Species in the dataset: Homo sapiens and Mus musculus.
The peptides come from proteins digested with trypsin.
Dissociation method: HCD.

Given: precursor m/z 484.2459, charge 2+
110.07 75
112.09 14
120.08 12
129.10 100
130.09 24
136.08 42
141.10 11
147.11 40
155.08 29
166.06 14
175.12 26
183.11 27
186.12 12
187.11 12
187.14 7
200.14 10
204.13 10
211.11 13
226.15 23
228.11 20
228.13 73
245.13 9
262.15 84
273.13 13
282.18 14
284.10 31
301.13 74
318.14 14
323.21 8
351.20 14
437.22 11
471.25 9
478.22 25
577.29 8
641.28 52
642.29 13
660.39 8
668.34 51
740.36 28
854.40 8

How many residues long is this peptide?
It contains 8 residues.

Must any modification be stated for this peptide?
The answer is no.

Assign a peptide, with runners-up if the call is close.
LNVYTDSR (firm)

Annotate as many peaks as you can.
175.12 y1; 262.15 y2; 478.22 y4; 641.28 y5; 740.36 y6; 854.40 y7; 228.13 b2; 245.13 y2-NH3; 211.11 b2-NH3; 200.14 a2; 112.09 Imm-R-NH3; 136.08 Imm-Y